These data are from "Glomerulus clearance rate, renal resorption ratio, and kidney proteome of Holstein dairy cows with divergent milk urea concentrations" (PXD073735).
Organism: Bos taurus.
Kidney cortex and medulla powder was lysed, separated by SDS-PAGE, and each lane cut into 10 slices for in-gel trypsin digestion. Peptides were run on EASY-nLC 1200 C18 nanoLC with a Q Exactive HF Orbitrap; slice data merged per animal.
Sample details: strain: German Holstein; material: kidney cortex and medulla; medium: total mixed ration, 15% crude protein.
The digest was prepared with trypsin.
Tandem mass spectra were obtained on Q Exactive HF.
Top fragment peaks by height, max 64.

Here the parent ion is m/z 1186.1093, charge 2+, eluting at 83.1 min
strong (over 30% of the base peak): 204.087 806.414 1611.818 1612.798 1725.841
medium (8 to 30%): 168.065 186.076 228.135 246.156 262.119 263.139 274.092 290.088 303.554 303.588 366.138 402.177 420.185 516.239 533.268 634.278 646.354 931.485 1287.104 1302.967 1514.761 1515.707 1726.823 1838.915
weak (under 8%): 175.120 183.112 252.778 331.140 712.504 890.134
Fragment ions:
175.120 → y1+
228.135 → int IN
262.119 → b2+
331.140 → b3-H2O+
402.177 → b4-H2O+
420.185 → b4+
516.239 → b5-NH3+
533.268 → b5+
634.278 → y6+
646.354 → b6+
806.414 → y15++
931.485 → y9+
1514.761 → y14+
1611.818 → y15+
1725.841 → y16+
1838.915 → y17+
First choice: NFSAIINPPQAC[Propionamide]ILAIGASEDR
Conf.: highly likely
Lower-ranked matches: none in contention
Elemental formula: C103H167N29O33S
Error: +1.6 ppm
Explained intensity: 52%
Backbone bonds with an ion: 9 of 21
Taxon: Bos taurus
Neutral mass: 2370.204 Da
Order not fixed by the main ion series: N1-F2, S3-A4, P9-I13, L14-I16, G17-D21